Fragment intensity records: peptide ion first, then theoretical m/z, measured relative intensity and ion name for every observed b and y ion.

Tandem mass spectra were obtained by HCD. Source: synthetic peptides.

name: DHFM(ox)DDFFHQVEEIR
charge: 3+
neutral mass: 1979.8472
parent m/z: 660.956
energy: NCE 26
m/z,rel_int,Ion
175.119,11,y1
253.093,100,b2
288.203,48,y2
400.162,22,b3
417.246,8,y3
455.741,47,y7^2+
546.288,20,y4
602.809,29,y9^2+
604.727,18,b9^2+
645.357,45,y5
660.323,12,y10^2+
662.224,11,b5
668.756,27,b10^2+
717.836,12,y11^2+
718.290,8,b11^2+
773.415,59,y6
777.251,19,b6
782.812,8,b12^2+
791.354,26,y12^2+
847.333,34,b13^2+
864.888,99,y13^2+
910.474,69,y7
924.319,19,b7
1057.542,7,y8
1071.388,23,b8

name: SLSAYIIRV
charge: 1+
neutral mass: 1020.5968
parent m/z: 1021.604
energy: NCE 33
m/z,rel_int,Ion
201.123,21,b2
274.187,15,y2
288.155,23,b3
359.193,59,b4
387.271,13,y3
500.355,8,y4
522.256,100,b5
635.340,45,b6
663.419,6,y5
734.456,8,y6
748.424,9,b7
904.525,65,b8

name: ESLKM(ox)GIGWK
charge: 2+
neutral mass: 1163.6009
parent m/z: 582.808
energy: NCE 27
m/z,rel_int,Ion
147.113,85,y1
217.082,25,b2
330.166,8,b3
333.192,26,y2
390.214,77,y3
418.228,34,y7^2+
458.261,10,b4
474.770,72,y8^2+
518.286,100,y9^2+
560.319,66,y5
605.296,9,b5
662.318,3,b6
707.354,82,y6
775.402,13,b7
832.423,13,b8
835.449,51,y7
948.534,13,y8
1018.503,25,b9

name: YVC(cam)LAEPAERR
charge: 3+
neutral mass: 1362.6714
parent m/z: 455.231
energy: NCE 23
m/z,rel_int,Ion
166.114,1,y2^2+
175.119,1,y1
263.139,10,b2
314.680,3,y5^2+
331.220,1,y2
379.201,1,y6^2+
414.720,8,y7^2+
423.170,3,b3
471.262,13,y8^2+
536.254,1,b4
551.277,100,y9^2+
600.811,12,y10^2+
607.291,1,b5
628.353,1,y5
736.333,1,b6
828.432,1,y7

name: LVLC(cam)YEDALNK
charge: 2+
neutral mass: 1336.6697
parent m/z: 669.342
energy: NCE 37
m/z,rel_int,Ion
147.113,8,y1
213.160,100,b2
261.156,50,y2
326.244,8,b3
374.240,21,y3
445.277,33,y4
506.724,7,y8^2+
560.304,27,y5
689.346,25,y6
852.410,54,y7
1012.440,41,y8
1125.525,38,y9
1224.593,2,y10

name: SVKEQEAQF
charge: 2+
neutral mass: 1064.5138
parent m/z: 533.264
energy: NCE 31
m/z,rel_int,Ion
166.086,100,y1
187.108,32,b2
294.145,19,y2
315.203,8,b3
351.177,26,b6^2+
386.695,12,b7^2+
444.245,13,b4
572.304,25,b5
701.346,61,b6
772.384,45,b7
879.421,32,y7
900.442,20,b8

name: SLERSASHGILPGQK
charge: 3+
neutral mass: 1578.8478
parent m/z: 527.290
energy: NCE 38
m/z,rel_int,Ion
147.113,14,y1
201.123,3,b2
275.171,3,y2
330.166,1,b3
332.193,7,y3
425.251,4,y8^2+
429.246,45,y4
434.717,21,b8^2+
463.228,100,b9^2+
468.767,1,y9^2+
486.267,3,b4
519.770,28,b10^2+
542.330,8,y5
573.299,3,b5
576.312,15,b11^2+
624.838,1,b12^2+
644.336,7,b6
653.349,2,b13^2+
655.414,1,y6
690.373,1,y13^2+
712.435,9,y7
731.368,30,b7
746.915,1,y14^2+
849.494,1,y8
868.427,3,b8
925.449,7,b9
1038.533,5,b10
1151.617,5,b11

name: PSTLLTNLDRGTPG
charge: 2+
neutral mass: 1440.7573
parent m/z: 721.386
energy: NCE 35
m/z,rel_int,Ion
173.092,72,y2
185.092,30,b2
274.140,2,y3
286.140,60,b3
399.224,28,b4
487.262,34,y5
512.308,5,b5
584.820,1,b11^2+
602.289,15,y6
629.344,3,y12^2+
715.373,17,y7
727.398,1,b7
829.416,33,y8
930.464,100,y9
1043.548,69,y10
1111.611,1,b10
1156.632,23,y11
1168.632,1,b11
1257.680,20,y12
1269.680,5,b12
1344.712,19,y13